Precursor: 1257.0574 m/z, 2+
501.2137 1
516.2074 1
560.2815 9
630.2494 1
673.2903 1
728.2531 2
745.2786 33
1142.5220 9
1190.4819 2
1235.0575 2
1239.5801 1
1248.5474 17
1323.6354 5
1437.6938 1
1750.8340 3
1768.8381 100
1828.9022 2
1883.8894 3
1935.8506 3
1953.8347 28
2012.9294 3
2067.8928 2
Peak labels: y5 560.2815; y12 1323.6354; y13 1437.6938; y16 1768.8381; y17 1883.8894; y18 2012.9294; y20^2 1142.5220; b4 501.2137; b5 630.2494; b6 745.2786; b10 1190.4819; b17 1953.8347; b18 2067.8928; y16-H2O 1750.8340; b6-NH3 728.2531; b17-H2O 1935.8506; parent-NH3^2 1248.5474; int. DRDE 516.2074
Possible peptides:
* NDRDEDPSFNPFGFVTDNPSSR (prob. 0.90)
Modified residues: none; Molecular formula: C107H153N31O40; Intensity explained: 97%; Bonds covered: 8 of 21

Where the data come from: Taxonomy: Arabidopsis thaliana. Protease: trypsin. Mass spectrometer: Q Exactive.